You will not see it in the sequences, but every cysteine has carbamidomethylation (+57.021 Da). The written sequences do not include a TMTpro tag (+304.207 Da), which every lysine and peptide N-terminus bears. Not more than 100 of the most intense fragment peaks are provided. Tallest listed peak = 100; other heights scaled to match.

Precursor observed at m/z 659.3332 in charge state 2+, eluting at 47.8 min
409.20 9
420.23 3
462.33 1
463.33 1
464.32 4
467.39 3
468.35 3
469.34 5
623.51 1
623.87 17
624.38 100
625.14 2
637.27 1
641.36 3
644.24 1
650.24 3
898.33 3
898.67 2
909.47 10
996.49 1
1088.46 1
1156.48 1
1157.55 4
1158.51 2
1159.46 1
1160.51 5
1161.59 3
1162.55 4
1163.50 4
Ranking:
1) DTSVSDSFR, high, 90%
Molecular formula: C49[13C]7H89N13[15N]2O21 | Mass error: -1.1 ppm | Share of listed intensity explained: 14% | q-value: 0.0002 | Neutral mass: 1316.652 Da
Fragment ions:
- 409.20: y3
- 420.23: b1
- 650.24: parent-H2O^2
- 898.33: y8
- 909.47: b6
- 996.49: b7

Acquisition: The analysed material came from Streptomyces formicae. Recorded for this sample: material: whole-cell biomass; medium: SFM agar; time: 5 days growth. Digestion of the proteins employed trypsin. How were the spectra acquired? On Orbitrap Eclipse, using CID. Fragment m/z values are accurate only to about 0.5.